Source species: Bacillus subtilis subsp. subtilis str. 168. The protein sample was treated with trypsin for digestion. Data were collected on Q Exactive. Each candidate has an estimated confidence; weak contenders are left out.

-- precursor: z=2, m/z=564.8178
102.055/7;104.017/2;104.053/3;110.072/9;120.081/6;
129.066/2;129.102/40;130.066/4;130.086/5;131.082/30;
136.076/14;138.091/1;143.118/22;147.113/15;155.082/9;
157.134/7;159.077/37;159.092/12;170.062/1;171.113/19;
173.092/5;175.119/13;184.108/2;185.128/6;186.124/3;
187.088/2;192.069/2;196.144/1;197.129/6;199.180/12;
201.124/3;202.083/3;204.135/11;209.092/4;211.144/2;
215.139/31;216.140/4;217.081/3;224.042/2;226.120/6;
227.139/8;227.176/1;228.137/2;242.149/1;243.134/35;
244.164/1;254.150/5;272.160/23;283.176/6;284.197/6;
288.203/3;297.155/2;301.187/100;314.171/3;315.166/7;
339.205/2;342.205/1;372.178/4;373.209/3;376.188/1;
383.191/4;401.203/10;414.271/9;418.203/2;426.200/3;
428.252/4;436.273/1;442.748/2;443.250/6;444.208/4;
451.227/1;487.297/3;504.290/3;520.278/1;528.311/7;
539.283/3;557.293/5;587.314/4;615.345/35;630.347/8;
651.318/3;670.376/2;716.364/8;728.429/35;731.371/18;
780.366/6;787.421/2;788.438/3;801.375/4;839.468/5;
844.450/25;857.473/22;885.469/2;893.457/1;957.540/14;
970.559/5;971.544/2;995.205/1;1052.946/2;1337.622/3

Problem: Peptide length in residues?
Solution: 11 residues.

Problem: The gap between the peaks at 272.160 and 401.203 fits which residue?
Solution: Gap 129.043: glutamate (E), residue mass 129.043.

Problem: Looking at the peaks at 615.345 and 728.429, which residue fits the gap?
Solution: It works out to 113.084, which fits leucine or isoleucine (L/I) (residue mass 113.084).

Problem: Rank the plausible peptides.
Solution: SALEISNLPGK - very high, 99%

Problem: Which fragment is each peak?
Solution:
y1: 147.113
y2: 204.135
y3: 301.187
y4: 414.271
y5: 528.311
y6: 615.345
y7: 728.429
y8: 857.473
y9: 970.559
b2: 159.077
b3: 272.160
b4: 401.203
y1-H2O: 129.102
y1-NH3: 130.086
y2-H2O: 186.124
y3-H2O: 283.176
y8-H2O: 839.468
b3-H2O: 254.150
b4-H2O: 383.191
a2: 131.082
a3: 244.164
a4: 373.209
internal PG: 155.082
internal AL-CO: 157.134
internal AL: 185.128
internal IS: 201.124
internal SN: 202.083
internal LP: 211.144
internal LE-CO: 215.139
internal LE: 243.134
internal ISN-H2O: 297.155
internal ALE: 314.171
internal ISN: 315.166
internal ISNL: 428.252
internal LEIS: 443.250
internal EISN: 444.208
immonium E: 102.055
internal LE-CO M+1: 216.140